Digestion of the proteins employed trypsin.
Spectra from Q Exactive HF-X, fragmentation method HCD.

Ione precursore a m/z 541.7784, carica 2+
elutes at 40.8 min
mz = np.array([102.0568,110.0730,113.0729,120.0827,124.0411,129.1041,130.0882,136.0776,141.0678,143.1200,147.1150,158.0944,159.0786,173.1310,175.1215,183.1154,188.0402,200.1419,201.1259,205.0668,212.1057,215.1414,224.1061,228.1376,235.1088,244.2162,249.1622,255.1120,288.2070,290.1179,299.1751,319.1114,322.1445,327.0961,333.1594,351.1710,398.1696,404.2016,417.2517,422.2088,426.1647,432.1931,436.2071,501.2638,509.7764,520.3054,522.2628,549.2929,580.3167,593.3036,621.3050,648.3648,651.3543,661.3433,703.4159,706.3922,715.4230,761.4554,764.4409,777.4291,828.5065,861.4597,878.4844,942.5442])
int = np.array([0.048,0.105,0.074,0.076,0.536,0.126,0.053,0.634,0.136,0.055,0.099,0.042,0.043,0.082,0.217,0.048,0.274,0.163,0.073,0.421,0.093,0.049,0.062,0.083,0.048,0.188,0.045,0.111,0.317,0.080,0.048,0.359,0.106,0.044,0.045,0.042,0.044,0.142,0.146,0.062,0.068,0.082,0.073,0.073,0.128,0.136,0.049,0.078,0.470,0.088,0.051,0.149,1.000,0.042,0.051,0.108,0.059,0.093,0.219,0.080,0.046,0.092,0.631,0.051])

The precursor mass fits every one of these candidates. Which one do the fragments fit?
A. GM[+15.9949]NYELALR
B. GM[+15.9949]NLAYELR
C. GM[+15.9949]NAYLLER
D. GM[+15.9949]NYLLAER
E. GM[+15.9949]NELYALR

Answer: B (GM[+15.9949]NLAYELR). Matches (b and y ions) = 6 for A, 10 for B, 6 for C, 5 for D and 6 for E.

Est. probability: 99%
Annotation: 175.1215 -> y1; 288.2070 -> y2; 417.2517 -> y3; 580.3167 -> y4; 651.3543 -> y5; 764.4409 -> y6; 878.4844 -> y7; 205.0668 -> b2; 319.1114 -> b3; 432.1931 -> b4; 158.0944 -> y1-17; 861.4597 -> y7-17; 141.0678 -> b2-64; 255.1120 -> b3-64; 404.2016 -> a4; 509.7764 -> precursor-64^2; 200.1419 -> int(NL-28); 228.1376 -> int(NL); 235.1088 -> int(AY); 299.1751 -> int(NLA); 102.0568 -> imm(E); 136.0776 -> imm(Y)
Apparently also in the isolation window: TGYIVISSDK [z=2] - 147.1150 -> y1; 159.0786 -> b2; 322.1445 -> b3; 436.2071 -> y4; 549.2929 -> y5; 648.3648 -> y6; 761.4554 -> y7